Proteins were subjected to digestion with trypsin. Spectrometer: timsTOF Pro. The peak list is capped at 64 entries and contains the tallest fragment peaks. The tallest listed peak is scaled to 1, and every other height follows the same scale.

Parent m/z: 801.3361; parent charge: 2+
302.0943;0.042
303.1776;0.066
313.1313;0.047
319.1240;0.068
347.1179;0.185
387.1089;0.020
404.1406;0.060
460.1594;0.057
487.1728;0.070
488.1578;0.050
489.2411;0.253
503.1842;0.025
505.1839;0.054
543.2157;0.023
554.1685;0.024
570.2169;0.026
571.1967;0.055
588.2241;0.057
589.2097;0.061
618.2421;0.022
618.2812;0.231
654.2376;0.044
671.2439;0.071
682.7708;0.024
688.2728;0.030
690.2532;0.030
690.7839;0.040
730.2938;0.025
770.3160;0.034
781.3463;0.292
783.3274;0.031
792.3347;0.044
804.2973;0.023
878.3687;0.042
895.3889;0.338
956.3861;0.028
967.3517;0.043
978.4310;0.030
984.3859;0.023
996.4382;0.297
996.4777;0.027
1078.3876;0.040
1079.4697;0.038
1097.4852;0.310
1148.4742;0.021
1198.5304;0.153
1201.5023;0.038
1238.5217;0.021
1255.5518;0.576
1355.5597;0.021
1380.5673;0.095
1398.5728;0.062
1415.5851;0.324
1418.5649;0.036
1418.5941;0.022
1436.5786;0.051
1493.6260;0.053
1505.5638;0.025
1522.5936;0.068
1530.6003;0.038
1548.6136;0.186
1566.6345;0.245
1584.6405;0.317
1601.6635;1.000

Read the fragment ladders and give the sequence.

Converting the precursor at m/z 801.3361 (2+) to neutral mass gives 1600.658 Da.

The y series goes from the C-terminus, and its starting value is water plus a proton (19.018):
y2 303.1776: +284.1598 = a gap, perhaps Q + R
y ion 489.2411: +186.0635 = a gap, perhaps W, or A + D, or E + G
y ion 618.2812: +129.0401 = E
y ion 781.3463: +163.0651 = Y
y ion 895.3889: +114.0426 = N
y ion 996.4382: +101.0493 = T
y ion 1097.4852: +101.0470 = T
y ion 1198.5304: +101.0452 = T
y ion 1255.5518: +57.0214 = G
y ion 1415.5851: +160.0333 = C(+57.02)
Step from the last y ion to MH+: 186.08 = W

b ladder, starting at 1.007 for a proton, read from the N-terminus:
b2 347.1179: +346.1106 = a gap, perhaps C(+57.02) + W
b3 404.1406: +57.0227 = G
b4 505.1839: +101.0433 = T
b ion 984.3859: +479.2020 = a gap, not read here

The steps fix WC(+57.02)GTTTNYE{186.0635}{284.1598}, where a mass stands for residues that they leave open.

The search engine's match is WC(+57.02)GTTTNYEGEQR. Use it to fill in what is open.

GE weighs 186.064, for the gap of 186.0635.
QR weighs 284.160, for the gap of 284.1598.
The whole peptide comes to 1600.658 Da, against 1600.658 measured.

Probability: 99%
Identified fragments:
  303.1776 y_2
  319.1240 a_2
  347.1179 b_2
  404.1406 b_3
  487.1728 b_4-H2O
  489.2411 y_4
  505.1839 b_4
  588.2241 b_5-H2O
  618.2812 y_5
  781.3463 y_6
  792.3347 p-H2O^2
  804.2973 b_7-NH3
  878.3687 y_7-NH3
  895.3889 y_7
  956.3861 a_8
  967.3517 b_8-NH3
  978.4310 y_8-H2O
  984.3859 b_8
  996.4382 y_8
  1079.4697 y_9-H2O
  1097.4852 y_9
  1198.5304 y_10
  1238.5217 y_11-NH3
  1255.5518 y_11
  1415.5851 y_12
  1601.6635 p